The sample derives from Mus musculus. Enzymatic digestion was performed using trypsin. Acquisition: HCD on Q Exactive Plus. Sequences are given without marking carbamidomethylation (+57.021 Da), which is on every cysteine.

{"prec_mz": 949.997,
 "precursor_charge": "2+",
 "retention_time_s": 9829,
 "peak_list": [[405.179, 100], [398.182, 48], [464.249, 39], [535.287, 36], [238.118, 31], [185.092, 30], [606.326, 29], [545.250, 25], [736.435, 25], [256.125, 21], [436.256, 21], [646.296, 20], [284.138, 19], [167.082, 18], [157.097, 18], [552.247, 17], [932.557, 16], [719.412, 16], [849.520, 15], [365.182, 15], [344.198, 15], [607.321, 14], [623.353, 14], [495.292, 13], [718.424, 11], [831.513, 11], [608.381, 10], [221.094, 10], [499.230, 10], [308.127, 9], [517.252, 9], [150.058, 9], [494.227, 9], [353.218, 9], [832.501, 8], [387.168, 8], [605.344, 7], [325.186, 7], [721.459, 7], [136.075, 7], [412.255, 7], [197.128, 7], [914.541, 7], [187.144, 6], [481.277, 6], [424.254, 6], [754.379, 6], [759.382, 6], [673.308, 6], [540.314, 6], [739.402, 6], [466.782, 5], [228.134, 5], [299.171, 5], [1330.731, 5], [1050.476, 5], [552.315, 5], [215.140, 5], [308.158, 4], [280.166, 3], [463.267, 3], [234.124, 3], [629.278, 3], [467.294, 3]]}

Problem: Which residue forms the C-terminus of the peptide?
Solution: Methionine, M.

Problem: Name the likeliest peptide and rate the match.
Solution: {"QPVGVAAIITPWNFPSAM": "99%"}

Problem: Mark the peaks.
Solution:
* 150.058 = y1+
* 221.094 = y2+
* 308.127 = y3+
* 405.179 = y4+
* 552.247 = y5+
* 1050.476 = y9+
* 325.186 = b3+
* 481.277 = b5+
* 552.315 = b6+
* 623.353 = b7+
* 736.435 = b8+
* 849.520 = b9+
* 387.168 = y4-H2O+
* 308.158 = b3-NH3+
* 365.182 = b4-NH3+
* 463.267 = b5-H2O+
* 464.249 = b5-NH3+
* 535.287 = b6-NH3+
* 605.344 = b7-H2O+
* 606.326 = b7-NH3+
* 718.424 = b8-H2O+
* 719.412 = b8-NH3+
* 831.513 = b9-H2O+
* 832.501 = b9-NH3+
* 932.557 = b10-H2O+
* 1330.731 = b13-NH3+
* 157.097 = int(VG)
* 167.082 = int(PS-H2O)
* 185.092 = int(PS)
* 187.144 = int(IT-CO)
* 197.128 = int(PV)
* 215.140 = int(IT)
* 228.134 = int(GVA)
* 284.138 = int(PW)
* 299.171 = int(GVAA)
* 353.218 = int(PVGV)
* 398.182 = int(PWN)
* 424.254 = int(PVGVA)
* 495.292 = int(PVGVAA)
* 499.230 = int(TPWN)
* 545.250 = int(PWNF)

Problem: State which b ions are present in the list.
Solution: b3, b5, b6, b7, b8 and b9.

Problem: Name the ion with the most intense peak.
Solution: What appears at m/z 405.179 is y4+, namely the last 4 residues (PSAM), charge 1+.

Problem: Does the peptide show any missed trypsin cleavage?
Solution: Missed cleavages: none.

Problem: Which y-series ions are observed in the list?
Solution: y1, y2, y3, y4, y5 and y9.